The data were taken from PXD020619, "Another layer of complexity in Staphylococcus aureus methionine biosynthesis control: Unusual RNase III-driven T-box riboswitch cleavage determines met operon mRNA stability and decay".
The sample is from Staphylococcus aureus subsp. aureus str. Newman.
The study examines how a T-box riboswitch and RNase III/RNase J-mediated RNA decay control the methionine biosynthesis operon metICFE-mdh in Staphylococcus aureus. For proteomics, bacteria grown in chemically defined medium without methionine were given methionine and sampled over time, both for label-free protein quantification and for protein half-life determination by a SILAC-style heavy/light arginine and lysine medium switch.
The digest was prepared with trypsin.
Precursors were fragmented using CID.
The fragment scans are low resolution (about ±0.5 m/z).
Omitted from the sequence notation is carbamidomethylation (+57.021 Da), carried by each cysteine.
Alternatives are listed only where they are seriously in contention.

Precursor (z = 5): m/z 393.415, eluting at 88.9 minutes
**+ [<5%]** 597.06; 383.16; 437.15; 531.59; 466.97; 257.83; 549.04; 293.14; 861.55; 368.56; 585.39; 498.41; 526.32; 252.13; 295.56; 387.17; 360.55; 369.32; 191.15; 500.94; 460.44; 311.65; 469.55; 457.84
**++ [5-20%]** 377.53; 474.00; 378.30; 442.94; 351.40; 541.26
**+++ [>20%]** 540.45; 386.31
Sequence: AFKNDKIDFIWSHTLK (90%)
Explained intensity: 71%; Precursor neutral mass: 1962.039 Da; Residues the ladder does not order: A1-I7, S12-K16
Labelled peaks:
m/z 293.14: y5++
m/z 383.16: y9+++
m/z 386.31: y6++
m/z 442.94: y7++
m/z 466.97: b8++
m/z 540.45: b9++
m/z 597.06: b10++